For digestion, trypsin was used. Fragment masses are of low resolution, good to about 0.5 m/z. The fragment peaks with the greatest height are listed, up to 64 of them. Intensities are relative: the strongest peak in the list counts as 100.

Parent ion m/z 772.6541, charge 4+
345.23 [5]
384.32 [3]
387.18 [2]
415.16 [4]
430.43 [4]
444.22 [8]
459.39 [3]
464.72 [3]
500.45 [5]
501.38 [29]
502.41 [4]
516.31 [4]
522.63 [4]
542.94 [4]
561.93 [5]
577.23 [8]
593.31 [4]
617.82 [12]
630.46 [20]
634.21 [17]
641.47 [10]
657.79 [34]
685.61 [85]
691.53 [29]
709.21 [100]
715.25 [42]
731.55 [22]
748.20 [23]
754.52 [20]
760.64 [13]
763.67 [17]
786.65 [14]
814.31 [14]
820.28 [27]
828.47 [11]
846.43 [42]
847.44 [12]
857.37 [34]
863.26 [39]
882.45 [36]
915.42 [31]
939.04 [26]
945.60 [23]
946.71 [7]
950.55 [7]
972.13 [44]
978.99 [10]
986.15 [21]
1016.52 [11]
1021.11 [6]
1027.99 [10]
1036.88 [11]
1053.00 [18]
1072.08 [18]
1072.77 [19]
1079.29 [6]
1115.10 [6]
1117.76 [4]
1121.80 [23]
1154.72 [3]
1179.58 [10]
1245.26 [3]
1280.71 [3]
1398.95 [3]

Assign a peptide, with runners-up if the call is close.
RAGVITFNLQDVHPHDVATAVDTEGVAVR
Reliability: confident

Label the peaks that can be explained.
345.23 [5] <y3>
384.32 [3] <b4>
387.18 [2] <unassigned>
415.16 [4] <unassigned>
430.43 [4] <b8(2+)>
444.22 [8] <y4>
459.39 [3] <unassigned>
464.72 [3] <unassigned>
500.45 [5] <unassigned>
501.38 [29] <y5>
502.41 [4] <y5+i>
516.31 [4] <unassigned>
522.63 [4] <unassigned>
542.94 [4] <unassigned>
561.93 [5] <unassigned>
577.23 [8] <unassigned>
593.31 [4] <unassigned>
617.82 [12] <unassigned>
630.46 [20] <y6>
634.21 [17] <b17(3+)>
641.47 [10] <unassigned>
657.79 [34] <b18(3+) or b12(2+)>
685.61 [85] <unassigned>
691.53 [29] <b19(3+)>
709.21 [100] <unassigned>
715.25 [42] <b20(3+)>
731.55 [22] <y7>
748.20 [23] <b21(3+)>
754.52 [20] <unassigned>
760.64 [13] <unassigned>
763.67 [17] <unassigned>
786.65 [14] <b22(3+)>
814.31 [14] <unassigned>
820.28 [27] <b23(3+)>
828.47 [11] <y8-18>
846.43 [42] <y8>
847.44 [12] <y8+i>
857.37 [34] <unassigned>
863.26 [39] <b24(3+)>
882.45 [36] <b25(3+)>
915.42 [31] <b26(3+)>
939.04 [26] <b27(3+)>
945.60 [23] <y9>
946.71 [7] <y9+i>
950.55 [7] <b17(2+)>
972.13 [44] <b28(3+)>
978.99 [10] <unassigned>
986.15 [21] <unassigned>
1016.52 [11] <y10>
1021.11 [6] <unassigned>
1027.99 [10] <unassigned>
1036.88 [11] <b19(2+)>
1053.00 [18] <unassigned>
1072.08 [18] <b20(2+)>
1072.77 [19] <unassigned>
1079.29 [6] <unassigned>
1115.10 [6] <y21(2+)>
1117.76 [4] <y11>
1121.80 [23] <b21(2+)>
1154.72 [3] <unassigned>
1179.58 [10] <b22(2+)>
1245.26 [3] <unassigned>
1280.71 [3] <unassigned>
1398.95 [3] <b27-18(2+)>